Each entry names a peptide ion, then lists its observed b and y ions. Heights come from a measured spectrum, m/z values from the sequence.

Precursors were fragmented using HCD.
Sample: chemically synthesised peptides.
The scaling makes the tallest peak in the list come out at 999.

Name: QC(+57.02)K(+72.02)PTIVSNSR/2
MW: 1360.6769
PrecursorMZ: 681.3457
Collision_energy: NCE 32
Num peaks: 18
175.119 54 y1
262.151 19 y2
289.096 2 b2
376.194 19 y3
400.702 1 b6 2+
437.243 100 y8 2+
450.236 1 b7 2+
463.226 205 y4
493.752 1 b8 2+
537.301 67 y9 2+
562.294 230 y5
586.265 1 b4
675.378 90 y6
776.426 105 y7
873.479 999 y8
986.498 8 b8
1073.595 160 y9
1100.541 1 b9

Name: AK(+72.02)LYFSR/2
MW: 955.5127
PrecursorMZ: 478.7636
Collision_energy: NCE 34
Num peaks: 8
175.119 342 y1
262.151 46 y2
272.160 229 b2
385.245 40 b3
409.219 107 y3
572.283 446 y4
685.367 999 y5
885.483 54 y6

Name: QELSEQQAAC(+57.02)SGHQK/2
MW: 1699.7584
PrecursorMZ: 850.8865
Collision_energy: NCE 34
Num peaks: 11
147.113 119 y1
258.108 11 b2
275.171 30 y2
371.193 18 b3
458.225 29 b4
713.804 95 b13 2+
722.336 149 y13 2+
786.857 14 y14 2+
787.352 999 y7
843.384 438 b7
1443.665 34 y13